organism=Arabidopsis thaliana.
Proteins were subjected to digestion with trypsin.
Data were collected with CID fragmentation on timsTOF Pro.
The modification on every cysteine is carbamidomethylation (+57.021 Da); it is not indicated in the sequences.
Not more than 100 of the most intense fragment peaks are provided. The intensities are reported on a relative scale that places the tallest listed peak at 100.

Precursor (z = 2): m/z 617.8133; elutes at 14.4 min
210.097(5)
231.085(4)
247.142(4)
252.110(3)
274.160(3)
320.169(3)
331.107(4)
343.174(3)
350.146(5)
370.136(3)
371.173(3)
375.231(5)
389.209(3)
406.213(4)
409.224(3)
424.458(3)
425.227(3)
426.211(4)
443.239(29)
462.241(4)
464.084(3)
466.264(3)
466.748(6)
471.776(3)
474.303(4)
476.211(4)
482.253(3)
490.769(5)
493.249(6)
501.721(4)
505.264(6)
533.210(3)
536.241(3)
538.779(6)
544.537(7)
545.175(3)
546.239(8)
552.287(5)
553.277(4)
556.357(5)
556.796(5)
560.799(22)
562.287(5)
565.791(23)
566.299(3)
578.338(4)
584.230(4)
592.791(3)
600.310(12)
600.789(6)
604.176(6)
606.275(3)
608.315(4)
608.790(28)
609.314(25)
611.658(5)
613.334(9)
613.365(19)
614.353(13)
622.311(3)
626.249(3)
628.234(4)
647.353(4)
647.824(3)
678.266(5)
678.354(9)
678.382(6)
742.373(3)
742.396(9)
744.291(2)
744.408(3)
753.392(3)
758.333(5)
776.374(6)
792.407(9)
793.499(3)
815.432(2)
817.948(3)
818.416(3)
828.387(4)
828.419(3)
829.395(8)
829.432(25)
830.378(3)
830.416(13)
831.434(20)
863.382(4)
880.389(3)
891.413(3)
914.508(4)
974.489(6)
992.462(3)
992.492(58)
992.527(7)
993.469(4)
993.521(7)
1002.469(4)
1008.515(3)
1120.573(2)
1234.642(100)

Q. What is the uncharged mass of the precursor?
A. Evaluating 2 × (m/z − 1.00728) gives 1233.612 Da.

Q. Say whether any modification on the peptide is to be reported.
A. No.

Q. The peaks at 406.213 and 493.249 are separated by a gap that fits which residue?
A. The spacing of 87.036 matches serine (S), whose residue mass is 87.032.

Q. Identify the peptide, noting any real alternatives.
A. {"NKYSEGIPGNR": 0.99}

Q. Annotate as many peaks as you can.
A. 406.213 [b(3)], 425.227 [y(4)-H2O], 426.211 [y(4)-NH3], 443.239 [y(4)], 476.211 [b(4)-NH3], 493.249 [b(4)], 552.287 [y(10)-NH3++], 560.799 [y(10)++], 609.314 [precursor-NH3++], 613.334 [y(6)], 742.373 [y(7)], 792.407 [b(7)], 829.432 [y(8)], 974.489 [y(9)-H2O], 992.492 [y(9)], 1120.573 [y(10)]

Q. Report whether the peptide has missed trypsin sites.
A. n = 1; after K2.

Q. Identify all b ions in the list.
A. b3, b4 and b7.